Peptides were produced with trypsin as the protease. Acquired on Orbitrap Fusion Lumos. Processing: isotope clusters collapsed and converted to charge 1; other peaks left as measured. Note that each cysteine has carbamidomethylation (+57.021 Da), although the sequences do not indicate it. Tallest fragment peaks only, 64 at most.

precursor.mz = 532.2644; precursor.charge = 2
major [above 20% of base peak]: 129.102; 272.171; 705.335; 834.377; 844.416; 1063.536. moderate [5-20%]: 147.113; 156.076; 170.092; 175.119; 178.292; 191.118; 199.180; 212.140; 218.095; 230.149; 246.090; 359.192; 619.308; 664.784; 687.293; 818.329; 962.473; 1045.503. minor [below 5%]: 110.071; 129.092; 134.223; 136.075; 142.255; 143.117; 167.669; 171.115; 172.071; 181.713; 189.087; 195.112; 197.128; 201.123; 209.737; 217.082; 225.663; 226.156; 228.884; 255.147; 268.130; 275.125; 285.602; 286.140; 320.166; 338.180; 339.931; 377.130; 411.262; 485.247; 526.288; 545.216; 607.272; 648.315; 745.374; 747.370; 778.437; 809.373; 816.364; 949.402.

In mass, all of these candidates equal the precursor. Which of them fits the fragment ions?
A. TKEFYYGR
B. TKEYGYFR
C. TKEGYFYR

Select C (TKEGYFYR).

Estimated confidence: near certain
Annotated peaks: y1 = 175.119; y2 = 338.180; y3 = 485.247; y4 = 648.315; y5 = 705.335; y6 = 834.377; y7 = 962.473; b2 = 230.149; b3 = 359.192; y6-H2O = 816.364; b2-H2O = 212.140; imm(Y) = 136.075